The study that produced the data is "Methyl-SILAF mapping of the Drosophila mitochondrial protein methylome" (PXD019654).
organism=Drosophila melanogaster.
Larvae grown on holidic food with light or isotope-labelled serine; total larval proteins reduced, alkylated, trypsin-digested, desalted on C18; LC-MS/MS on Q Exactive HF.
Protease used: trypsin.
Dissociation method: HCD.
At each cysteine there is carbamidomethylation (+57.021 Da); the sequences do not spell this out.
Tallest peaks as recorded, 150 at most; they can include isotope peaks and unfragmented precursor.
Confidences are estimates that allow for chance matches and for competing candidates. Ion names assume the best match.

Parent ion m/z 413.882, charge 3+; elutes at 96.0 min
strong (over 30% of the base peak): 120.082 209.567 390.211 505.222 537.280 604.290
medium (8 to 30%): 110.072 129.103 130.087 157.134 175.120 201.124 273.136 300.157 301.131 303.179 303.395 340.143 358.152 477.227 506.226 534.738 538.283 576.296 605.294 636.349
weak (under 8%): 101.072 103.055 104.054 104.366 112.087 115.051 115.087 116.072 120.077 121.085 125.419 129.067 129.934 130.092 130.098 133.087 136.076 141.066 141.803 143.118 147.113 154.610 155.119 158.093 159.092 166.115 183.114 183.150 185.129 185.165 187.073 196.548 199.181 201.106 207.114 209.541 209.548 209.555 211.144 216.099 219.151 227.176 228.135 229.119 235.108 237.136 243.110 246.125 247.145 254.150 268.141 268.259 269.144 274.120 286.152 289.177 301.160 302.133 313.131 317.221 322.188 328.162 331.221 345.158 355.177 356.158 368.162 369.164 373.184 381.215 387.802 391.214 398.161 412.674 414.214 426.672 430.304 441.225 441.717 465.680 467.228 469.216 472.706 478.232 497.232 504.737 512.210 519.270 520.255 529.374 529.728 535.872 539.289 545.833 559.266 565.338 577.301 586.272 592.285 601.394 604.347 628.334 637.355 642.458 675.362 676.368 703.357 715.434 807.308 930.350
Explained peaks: 175.120 [y1], 303.179 [y2], 390.211 [y3], 537.280 [y4], 636.349 [y5], 301.131 [b2], 358.152 [b3], 505.222 [b4], 604.290 [b5], 703.357 [b6], 158.093 [y1-NH3], 286.152 [y2-NH3], 373.184 [y3-NH3], 519.270 [y4-H2O], 520.255 [y4-NH3], 340.143 [b3-H2O], 273.136 [a2], 477.227 [a4], 576.296 [a5], 675.362 [a6], 207.114 [FS-CO internal], 216.099 [SQ internal], 219.151 [FV-CO internal], 235.108 [FS internal], 247.145 [FV internal], 368.162 [YGF internal], 467.228 [YGFV internal], 101.072 [imm Q], 110.072 [imm H], 112.087 [imm R-NH3], 120.082 [imm F], 136.076 [imm Y], 121.085 [imm F iso1], 302.133 [b2 iso1], 369.164 [YGF internal iso1], 391.214 [y3 iso1], 478.232 [a4 iso1], 506.226 [b4 iso1], 538.283 [y4 iso1], 539.289 [y4 iso2], 577.301 [a5 iso1], 605.294 [b5 iso1], 637.355 [y5 iso1], 676.368 [a6 iso1]
Rank 1: HYGFVVFSQR
Conf.: 0.99
Lower-ranked matches: -
Modifications: none
Molecular formula: C59H82N16O14
Theoretical neutral mass: 1238.6196 Da
Share of listed intensity explained: 64%
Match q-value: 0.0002
Precursor neutral mass: 1238.624 Da
Order taken from the database: H1-Y2